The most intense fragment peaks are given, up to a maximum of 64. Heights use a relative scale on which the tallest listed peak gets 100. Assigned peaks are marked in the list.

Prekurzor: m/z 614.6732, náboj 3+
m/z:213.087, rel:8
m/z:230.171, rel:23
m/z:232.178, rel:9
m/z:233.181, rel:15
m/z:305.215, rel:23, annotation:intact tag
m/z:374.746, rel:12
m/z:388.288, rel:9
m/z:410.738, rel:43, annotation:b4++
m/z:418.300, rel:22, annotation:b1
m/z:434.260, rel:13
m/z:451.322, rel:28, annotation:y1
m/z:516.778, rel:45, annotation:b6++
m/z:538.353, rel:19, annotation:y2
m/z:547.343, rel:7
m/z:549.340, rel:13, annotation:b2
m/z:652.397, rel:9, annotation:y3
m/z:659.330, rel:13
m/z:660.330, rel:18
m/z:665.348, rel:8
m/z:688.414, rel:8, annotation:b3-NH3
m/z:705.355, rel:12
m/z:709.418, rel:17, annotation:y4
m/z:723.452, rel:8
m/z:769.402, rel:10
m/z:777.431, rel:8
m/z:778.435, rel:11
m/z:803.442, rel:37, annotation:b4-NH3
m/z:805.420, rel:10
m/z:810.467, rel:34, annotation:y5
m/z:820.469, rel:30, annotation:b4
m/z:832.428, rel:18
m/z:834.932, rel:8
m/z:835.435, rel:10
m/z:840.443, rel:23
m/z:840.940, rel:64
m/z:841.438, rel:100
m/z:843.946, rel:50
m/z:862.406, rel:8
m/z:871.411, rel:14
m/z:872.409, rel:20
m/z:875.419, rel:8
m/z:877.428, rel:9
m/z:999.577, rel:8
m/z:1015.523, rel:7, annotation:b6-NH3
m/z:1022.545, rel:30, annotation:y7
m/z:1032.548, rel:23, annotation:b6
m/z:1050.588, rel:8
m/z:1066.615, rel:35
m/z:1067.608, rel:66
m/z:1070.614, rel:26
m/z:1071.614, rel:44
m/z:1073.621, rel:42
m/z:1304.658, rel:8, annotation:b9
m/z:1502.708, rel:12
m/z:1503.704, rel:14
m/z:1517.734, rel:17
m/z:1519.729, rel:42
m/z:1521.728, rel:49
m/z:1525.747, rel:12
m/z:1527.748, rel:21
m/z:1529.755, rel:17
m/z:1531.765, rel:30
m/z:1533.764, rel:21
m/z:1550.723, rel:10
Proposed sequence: [TMTpro]-IMRDPDTGNSK[TMTpro] (99%)
Modified residues: a TMTpro tag on the N-terminus and a TMTpro tag on K11
Calculated monoisotopic mass: 1840.9962 Da
Error: +0.8 ppm
Cleavages seen: 8 of 10
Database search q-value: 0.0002
Taxon: Homo sapiens
Precursor neutral mass: 1840.998 Da
Residues the ladder does not order: R3-D4, P5-D6

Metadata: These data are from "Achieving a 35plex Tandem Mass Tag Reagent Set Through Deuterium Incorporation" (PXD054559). The sample was obtained from Homo sapiens. Sample conditions: material: cells. For digestion, trypsin was used. The technique used to fragment the peptides was HCD.